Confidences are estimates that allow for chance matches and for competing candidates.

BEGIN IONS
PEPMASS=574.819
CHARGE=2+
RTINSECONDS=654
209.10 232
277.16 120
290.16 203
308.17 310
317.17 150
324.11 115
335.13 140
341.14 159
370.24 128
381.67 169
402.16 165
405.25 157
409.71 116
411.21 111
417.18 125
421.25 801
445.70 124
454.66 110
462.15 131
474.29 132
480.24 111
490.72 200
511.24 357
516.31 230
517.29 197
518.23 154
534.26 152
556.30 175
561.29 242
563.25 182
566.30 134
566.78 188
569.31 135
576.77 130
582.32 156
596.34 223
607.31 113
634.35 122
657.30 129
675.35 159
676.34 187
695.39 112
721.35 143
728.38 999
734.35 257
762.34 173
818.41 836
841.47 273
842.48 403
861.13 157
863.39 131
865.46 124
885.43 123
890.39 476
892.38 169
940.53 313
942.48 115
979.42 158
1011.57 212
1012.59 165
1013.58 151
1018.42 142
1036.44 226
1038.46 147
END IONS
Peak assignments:
| m/z | ion |
|---|---|
| 728.38 | y_7 |
| 818.41 | b_8 |
| 421.25 | b_4 |
| 511.24 | PDQGI internal |
| 940.53 | y_9 |
| 308.17 | b_3 |
| 841.47 | y_8 |
| 209.10 | b_2 |
| 516.31 | y_5 |
| 1011.57 | y_10 |
| 290.16 | b_3-H2O |
| 341.14 | PDQ internal |
| 317.17 | b_6++ |
| 566.30 | p-NH3++ |
| 409.71 | b_8++ |
Best candidate: HAVLPDQGIAK, secure, 99%
Modifications: none
Calculated monoisotopic mass: 1147.6350 Da
Intensity explained: 40%
Backbone bonds with an ion: 6 of 10
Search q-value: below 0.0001
Measured neutral mass: 1147.623 Da

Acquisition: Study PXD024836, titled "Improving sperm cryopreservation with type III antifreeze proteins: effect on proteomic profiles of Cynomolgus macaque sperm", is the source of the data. Experimental condition: organism: Macaca fascicularis; material: sperm. Protein digestion was performed with trypsin. The mass spectrometer was timsTOF Pro.